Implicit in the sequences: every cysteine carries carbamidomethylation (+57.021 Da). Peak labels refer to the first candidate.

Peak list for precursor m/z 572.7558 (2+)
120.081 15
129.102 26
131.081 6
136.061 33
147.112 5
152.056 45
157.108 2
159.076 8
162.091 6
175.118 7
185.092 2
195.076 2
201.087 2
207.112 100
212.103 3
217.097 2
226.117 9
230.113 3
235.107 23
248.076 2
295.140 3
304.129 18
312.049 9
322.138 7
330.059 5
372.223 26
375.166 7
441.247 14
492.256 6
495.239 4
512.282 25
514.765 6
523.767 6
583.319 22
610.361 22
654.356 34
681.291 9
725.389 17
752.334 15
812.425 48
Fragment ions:
F immonium	120.081
y1-H2O	129.102
SA-CO internal	131.081
y1	147.112
SA internal	159.076
a2	207.112
SAA-H2O internal	212.103
b2-H2O	217.097
PQ internal	226.117
SAA internal	230.113
b2	235.107
b3-H2O	304.129
b3	322.138
y3	372.223
b4-H2O	375.166
y4-H3PO4	441.247
y5-H3PO4	512.282
parent-H3PO4 2+	523.767
y6-H3PO4	583.319
y7-H3PO4	654.356
y6	681.291
y8-H3PO4	725.389
y7	752.334
y9-H3PO4	812.425
Candidate sequences:
1) SFSAAAAS(ph)PQK, probability 0.99
Mods: phosphorylation on S8
Elemental formula: C46H74N13O19P
Precursor mass error: +0.8 ppm
Explained intensity: 74%
Bonds covered: 6 of 10
Observed mass: 1143.497 Da
Specificity: one end was not made by the enzyme
Order not fixed by the main ion series: S1-F2, A6-S8, P9-Q10

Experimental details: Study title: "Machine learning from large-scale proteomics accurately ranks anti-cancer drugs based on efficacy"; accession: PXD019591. Sample: Homo sapiens. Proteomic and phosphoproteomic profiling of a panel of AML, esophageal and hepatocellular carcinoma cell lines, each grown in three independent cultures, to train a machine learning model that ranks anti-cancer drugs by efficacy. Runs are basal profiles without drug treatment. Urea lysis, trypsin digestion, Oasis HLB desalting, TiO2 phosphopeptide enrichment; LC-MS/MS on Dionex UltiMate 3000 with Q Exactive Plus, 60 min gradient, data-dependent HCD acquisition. Sample details: material: cancer cell line. Protein cleavage by trypsin. Measured on Q Exactive Plus.